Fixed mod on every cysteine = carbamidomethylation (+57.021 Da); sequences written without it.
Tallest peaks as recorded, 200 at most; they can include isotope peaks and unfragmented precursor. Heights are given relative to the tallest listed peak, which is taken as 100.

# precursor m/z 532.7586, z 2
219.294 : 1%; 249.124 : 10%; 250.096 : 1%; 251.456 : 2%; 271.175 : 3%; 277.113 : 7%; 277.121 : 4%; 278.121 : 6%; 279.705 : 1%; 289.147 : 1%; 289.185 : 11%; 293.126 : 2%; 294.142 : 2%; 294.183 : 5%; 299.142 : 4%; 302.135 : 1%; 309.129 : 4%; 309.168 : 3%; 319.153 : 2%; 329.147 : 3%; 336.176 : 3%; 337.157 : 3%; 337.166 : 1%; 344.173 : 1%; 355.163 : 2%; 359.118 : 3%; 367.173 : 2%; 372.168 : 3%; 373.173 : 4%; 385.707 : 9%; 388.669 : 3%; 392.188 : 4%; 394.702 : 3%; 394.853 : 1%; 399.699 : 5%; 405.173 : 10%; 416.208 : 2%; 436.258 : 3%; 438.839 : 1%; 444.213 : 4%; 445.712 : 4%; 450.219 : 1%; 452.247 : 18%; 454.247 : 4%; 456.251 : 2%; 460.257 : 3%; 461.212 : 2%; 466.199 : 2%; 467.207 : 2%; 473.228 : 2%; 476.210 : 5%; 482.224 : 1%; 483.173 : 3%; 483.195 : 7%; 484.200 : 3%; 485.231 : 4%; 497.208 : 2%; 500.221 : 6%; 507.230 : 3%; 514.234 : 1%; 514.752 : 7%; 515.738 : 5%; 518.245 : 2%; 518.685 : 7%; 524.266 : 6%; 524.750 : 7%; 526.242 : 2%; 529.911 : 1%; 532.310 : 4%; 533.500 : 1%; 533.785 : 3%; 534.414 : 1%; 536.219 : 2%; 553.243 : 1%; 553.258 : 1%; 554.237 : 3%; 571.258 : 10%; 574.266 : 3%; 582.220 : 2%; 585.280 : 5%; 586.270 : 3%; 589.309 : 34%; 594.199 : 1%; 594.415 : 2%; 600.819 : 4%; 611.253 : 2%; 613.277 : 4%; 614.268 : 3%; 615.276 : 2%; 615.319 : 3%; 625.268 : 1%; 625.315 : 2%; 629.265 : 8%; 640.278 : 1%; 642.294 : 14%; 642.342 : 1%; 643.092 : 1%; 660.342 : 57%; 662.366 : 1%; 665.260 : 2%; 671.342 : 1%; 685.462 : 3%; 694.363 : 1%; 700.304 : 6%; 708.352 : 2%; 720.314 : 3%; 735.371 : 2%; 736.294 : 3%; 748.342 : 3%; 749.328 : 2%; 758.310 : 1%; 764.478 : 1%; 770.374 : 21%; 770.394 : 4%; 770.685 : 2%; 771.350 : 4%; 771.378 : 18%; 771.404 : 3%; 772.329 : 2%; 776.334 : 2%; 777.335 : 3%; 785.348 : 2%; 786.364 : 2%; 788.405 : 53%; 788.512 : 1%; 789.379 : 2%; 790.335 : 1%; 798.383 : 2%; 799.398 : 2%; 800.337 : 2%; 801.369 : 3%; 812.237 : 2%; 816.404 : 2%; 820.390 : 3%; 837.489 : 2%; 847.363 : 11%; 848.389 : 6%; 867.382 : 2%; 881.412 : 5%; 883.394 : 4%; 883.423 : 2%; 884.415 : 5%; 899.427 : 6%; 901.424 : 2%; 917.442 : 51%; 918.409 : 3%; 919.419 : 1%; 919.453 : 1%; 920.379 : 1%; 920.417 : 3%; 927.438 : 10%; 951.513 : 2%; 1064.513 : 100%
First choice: FEQAHYAAK - almost certain
Modifications: none
Monoisotopic mass: 1063.5087 Da
Precursor error: -5.7 ppm
Matched intensity: 50%
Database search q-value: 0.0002
Protein: TPR repeat-containing protein (Amuc_0466, B2UNJ2)
Position in protein: 502-510
Species: Akkermansia muciniphila
Neutral mass: 1063.503 Da
Cleavage: one end was not made by the enzyme
Peak identities: 289.185 is y3 +AAK, 452.247 is y4 +Y, 589.309 is y5 +H, 660.342 is y6 +A, 788.405 is y7 +Q, 394.702 is y7^2+, 917.442 is y8 +E, 277.121 is b2 +FE, 405.173 is b3 +Q, 476.210 is b4 +A, 613.277 is b5 +H, 776.334 is b6 +Y, 388.669 is b6^2+, 847.363 is b7 +A, 918.409 is b8 +A, 271.175 is y3-H2O, 899.427 is y8-H2O, 450.219 is y8-H2O^2+, 758.310 is b6-H2O, 249.124 is a2, 748.342 is a6, 1064.513 is precursor, 337.157 is internal QAH, 466.199 is internal EQAH, 500.221 is internal QAHY, 919.419 is b8 isotope

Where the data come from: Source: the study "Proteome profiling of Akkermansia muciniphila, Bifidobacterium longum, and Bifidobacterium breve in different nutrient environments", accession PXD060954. Sample from Akkermansia muciniphila ATCC BAA-835. Experimental condition: strain: ATCC BAA-835; treatment: monoculture; medium: BHI base medium; material: cell pellet; time: 24 h. Digestion: trypsin. Data were collected on timsTOF Pro.